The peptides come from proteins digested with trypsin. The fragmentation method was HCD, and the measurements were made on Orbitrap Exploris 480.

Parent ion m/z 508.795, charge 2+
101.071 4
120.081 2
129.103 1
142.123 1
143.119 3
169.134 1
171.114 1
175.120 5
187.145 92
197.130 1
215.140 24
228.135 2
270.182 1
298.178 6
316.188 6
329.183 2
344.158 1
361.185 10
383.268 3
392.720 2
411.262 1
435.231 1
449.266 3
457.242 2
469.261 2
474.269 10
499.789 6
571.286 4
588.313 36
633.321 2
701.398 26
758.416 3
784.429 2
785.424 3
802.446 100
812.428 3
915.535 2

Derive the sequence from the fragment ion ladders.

A precursor at m/z 508.795 with charge 2+ means a neutral mass of 1015.575 Da.

y series (read from the C-terminus; start 19.018, water plus a proton):
y1 175.120: +156.102 = R
y? 361.185: +186.065 = possibly W, or A + D, or E + G (order not shown)
y? 474.269: +113.084 = L/I
y? 588.313: +114.044 = N
y? 701.398: +113.085 = L/I
y? 802.446: +101.048 = T
y? 915.535: +113.089 = L/I
Remaining mass between the last y ion and MH+: 101.05 = T

Start at 1.007 (a proton) and follow the b series from the N-terminus:
b2 215.140: +214.133 = possibly L/I + T (order not shown)
b3 316.188: +101.048 = T

Putting the steps together: TLTLNL[186.065 Da]R. This is not a full sequence. Any L could be I.

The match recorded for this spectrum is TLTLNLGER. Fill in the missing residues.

The gap of 186.065 is GE, calculated 186.064.
Calculated mass 1015.566 Da; observed 1015.575 Da.

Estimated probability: 99%
Fragment ions: 143.119 LG-CO internal, 171.114 LG internal, 175.120 y1+, 187.145 a2+, 197.130 b2-H2O+, 215.140 b2+, 228.135 LN internal, 298.178 b3-H2O+, 316.188 b3+, 329.183 TLN internal, 344.158 y3-NH3+, 361.185 y3+, 392.720 y7-H2O++, 411.262 b4-H2O+, 449.266 y8-H2O++, 457.242 y4-NH3+, 474.269 y4+, 499.789 parent-H2O++, 571.286 y5-NH3+, 588.313 y5+, 701.398 y6+, 784.429 y7-H2O+, 785.424 y7-NH3+, 802.446 y7+, 915.535 y8+